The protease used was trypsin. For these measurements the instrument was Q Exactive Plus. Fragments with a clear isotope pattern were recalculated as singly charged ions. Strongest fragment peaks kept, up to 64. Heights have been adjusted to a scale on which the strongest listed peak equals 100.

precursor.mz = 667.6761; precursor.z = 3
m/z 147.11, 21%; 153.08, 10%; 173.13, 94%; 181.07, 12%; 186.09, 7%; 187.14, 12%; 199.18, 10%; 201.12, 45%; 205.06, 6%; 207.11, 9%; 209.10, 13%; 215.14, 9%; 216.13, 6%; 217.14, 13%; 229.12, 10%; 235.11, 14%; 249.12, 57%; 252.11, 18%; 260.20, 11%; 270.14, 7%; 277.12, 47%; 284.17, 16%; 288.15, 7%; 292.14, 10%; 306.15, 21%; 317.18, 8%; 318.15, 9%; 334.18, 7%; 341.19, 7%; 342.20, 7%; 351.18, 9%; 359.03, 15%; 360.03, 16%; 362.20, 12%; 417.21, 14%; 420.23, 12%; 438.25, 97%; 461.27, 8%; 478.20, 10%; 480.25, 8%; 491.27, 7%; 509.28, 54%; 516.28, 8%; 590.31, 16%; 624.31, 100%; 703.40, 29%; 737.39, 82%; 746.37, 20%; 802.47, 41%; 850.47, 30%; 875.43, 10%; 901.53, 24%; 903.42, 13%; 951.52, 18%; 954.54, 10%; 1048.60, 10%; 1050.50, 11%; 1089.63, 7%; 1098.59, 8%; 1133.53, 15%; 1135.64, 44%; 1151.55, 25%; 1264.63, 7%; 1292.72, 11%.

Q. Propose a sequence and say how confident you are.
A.
1. FETSKYFFTLIDAPGHK	99%

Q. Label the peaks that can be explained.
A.
147.11: y1
284.17: y2
341.19: y3
438.25: y4
509.28: y5
624.31: y6
737.39: y7
850.47: y8
951.52: y9
1098.59: y10
277.12: b2
903.42: b7
1050.50: b8
1151.55: b9
1264.63: b10
420.23: y4-18
1133.53: b9-18
249.12: a2
875.43: a7
187.14: int. TL-28
201.12: int. ID-28
215.14: int. TL
216.13: int. SK
229.12: int. ID
292.14: int. PGH
317.18: int. TSK
342.20: int. LID
362.20: int. FTL
480.25: int. TSKY

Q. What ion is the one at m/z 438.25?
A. The ion y4 gives the peak at m/z 438.25; it corresponds to the last 4 residues (PGHK), charge 1+.

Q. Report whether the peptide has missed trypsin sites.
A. 1: after K5.

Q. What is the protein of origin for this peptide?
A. Elongation factor 1-alpha (ef1a, A0A060HQ54), residues 82 to 98.

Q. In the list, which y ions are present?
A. y1, y2, y3, y4, y5, y6, y7, y8, y9 and y10.